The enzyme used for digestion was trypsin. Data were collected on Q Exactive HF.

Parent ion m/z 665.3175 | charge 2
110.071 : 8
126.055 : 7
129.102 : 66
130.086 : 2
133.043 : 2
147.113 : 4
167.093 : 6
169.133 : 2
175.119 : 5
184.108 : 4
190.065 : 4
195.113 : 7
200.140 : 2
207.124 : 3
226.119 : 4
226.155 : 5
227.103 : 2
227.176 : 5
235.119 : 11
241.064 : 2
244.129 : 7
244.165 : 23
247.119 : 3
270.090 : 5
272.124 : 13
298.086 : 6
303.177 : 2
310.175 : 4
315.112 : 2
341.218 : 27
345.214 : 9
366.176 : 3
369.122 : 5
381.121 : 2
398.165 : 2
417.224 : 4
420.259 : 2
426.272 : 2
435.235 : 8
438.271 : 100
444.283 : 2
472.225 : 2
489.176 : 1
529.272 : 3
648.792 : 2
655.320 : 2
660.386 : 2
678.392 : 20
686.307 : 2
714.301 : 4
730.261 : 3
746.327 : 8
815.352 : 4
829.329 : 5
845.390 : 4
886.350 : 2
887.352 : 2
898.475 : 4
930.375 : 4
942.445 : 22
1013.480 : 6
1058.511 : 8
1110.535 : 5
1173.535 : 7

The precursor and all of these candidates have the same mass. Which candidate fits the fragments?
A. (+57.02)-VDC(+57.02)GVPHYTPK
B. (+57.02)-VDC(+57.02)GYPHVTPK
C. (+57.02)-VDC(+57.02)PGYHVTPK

Answer: B
Matched b and y ions per candidate: 8 for A, 11 for B and 9 for C.

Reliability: fairly confident, 90%
Annotated peaks:
147.113: y1
244.165: y2
345.214: y3
444.283: y4
678.392: y6
898.475: y8
1058.511: y9
1173.535: y10
272.124: b2
489.176: b4
886.350: b7
130.086: y1-NH3
226.155: y2-H2O
426.272: y4-H2O
660.386: y6-H2O
129.102: a1
244.129: a2
381.121: internal C(+57.02)GY
435.235: internal PHVT
110.071: immonium H
133.043: immonium C(cam)
887.352: b7+i